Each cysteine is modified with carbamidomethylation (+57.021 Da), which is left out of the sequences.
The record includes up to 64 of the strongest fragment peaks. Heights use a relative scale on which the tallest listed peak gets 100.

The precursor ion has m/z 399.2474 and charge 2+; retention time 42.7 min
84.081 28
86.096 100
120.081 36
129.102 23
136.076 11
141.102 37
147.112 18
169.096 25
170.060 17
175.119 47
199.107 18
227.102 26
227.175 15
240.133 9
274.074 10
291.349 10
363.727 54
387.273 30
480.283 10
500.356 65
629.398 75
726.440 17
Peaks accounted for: Imm-L/I (86.096); a2 (141.102); b2 (169.096); y1 (175.119); int. PE-CO (199.107); int. PE (227.102); int. II (227.175); y6^2 (363.727); y3 (387.273); y4 (500.356); y5 (629.398); y6 (726.440)
What it could be:
  APEIIVR (99%)
Formula: C36H64N10O10
Explained intensity: 75%
Precursor neutral mass: 796.480 Da
Stretches of unproven order: I5-V6

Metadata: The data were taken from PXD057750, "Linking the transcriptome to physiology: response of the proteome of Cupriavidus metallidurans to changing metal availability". The analysed material came from Cupriavidus metallidurans CH34. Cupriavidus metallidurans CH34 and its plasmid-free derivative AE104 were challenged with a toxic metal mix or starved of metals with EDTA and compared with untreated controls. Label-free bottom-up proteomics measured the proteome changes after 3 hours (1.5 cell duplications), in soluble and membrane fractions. Conditions of this sample: medium: Tris-buffered mineral salt medium with sodium gluconate. The protease here was trypsin. Fragmentation: HCD; instrument: Orbitrap Exploris 480.